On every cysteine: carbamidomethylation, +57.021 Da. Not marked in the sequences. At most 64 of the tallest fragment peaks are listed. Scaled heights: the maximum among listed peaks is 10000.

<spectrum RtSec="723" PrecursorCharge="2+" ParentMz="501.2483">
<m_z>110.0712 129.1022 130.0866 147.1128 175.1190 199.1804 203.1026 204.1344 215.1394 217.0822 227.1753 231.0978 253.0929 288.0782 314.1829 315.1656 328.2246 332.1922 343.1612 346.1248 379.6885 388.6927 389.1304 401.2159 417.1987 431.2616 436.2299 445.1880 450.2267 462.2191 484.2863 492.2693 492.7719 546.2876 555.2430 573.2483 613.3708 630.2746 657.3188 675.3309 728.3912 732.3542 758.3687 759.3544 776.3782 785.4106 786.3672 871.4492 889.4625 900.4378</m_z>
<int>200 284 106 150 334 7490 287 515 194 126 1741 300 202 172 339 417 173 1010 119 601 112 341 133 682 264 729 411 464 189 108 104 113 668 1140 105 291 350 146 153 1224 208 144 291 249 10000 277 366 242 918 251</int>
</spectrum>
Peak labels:
175.12,y1
217.08,b2
389.13,b4
401.22,y3
613.37,y5
728.39,y6
785.41,y7
900.44,y8
Best candidate: TN[+0.9840]GDIVPER
Match confidence: 0.85
Other candidates: other - 0.15
PTMs: deamidation on N2
Calculated mass: 1000.4825 Da
Cleavages seen: 6 of 8
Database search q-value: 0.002
Protein match: RNA exonuclease 4 (REXO4, Q9GZR2)
Position in protein: 163-171
Residues whose order the peaks leave open: I5-V6, P7-E8

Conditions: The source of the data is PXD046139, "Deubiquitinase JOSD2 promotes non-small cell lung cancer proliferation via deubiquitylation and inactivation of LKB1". The sample comes from Homo sapiens. Sample details: material: cell lysate affinity pull-down. Cleaved with trypsin. These are HCD spectra acquired on Q Exactive Plus.